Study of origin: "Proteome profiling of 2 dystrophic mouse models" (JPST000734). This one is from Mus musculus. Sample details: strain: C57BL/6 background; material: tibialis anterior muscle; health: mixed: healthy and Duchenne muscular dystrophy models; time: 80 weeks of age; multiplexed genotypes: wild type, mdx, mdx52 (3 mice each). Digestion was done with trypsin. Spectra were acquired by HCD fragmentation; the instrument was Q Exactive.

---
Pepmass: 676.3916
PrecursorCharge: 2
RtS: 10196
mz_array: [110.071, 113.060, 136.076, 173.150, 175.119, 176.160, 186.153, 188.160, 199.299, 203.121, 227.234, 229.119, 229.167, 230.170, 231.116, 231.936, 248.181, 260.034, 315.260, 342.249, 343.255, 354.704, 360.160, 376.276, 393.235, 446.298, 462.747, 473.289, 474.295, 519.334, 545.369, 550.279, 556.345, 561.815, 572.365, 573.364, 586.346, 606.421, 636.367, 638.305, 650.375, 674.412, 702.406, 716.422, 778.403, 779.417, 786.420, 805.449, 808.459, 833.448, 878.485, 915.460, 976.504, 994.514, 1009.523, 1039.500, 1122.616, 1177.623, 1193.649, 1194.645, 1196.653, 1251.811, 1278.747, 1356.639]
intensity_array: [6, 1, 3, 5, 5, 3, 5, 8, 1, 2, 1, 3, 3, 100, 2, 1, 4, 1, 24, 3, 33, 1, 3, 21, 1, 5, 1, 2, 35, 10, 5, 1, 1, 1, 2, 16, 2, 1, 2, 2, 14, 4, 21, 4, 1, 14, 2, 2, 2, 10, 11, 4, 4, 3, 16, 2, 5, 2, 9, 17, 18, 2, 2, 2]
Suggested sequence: (+229.16)-LMVEME(+14.02)K(+229.16)
Confidence: highly likely, 90%
Modifications: a TMT 6/10/11-plex tag on the N-terminus, methylation on E6 and a TMT 6/10/11-plex tag on K7; Chemical formula: C54[13C]8H108N10[15N]2O16S2; Mass error: +2.2 ppm; Intensity explained: 71%; Bonds covered: 6 of 6; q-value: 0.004; Precursor neutral mass: 1350.769 Da; Residues whose order the peaks leave open: none
Peaks accounted for:
230.170	intact tag
474.295	b2
343.255	b1
315.260	a1
376.276	y1
702.406	b4
573.364	b3
1009.523	y6
650.375	y3
779.417	y4
878.485	y5
519.334	y2
833.448	b5
545.369	a3
446.298	a2
674.412	a4
976.504	b6
360.160	MVE internal
229.119	VE internal
231.116	MV internal
805.449	a5
203.121	MV-CO internal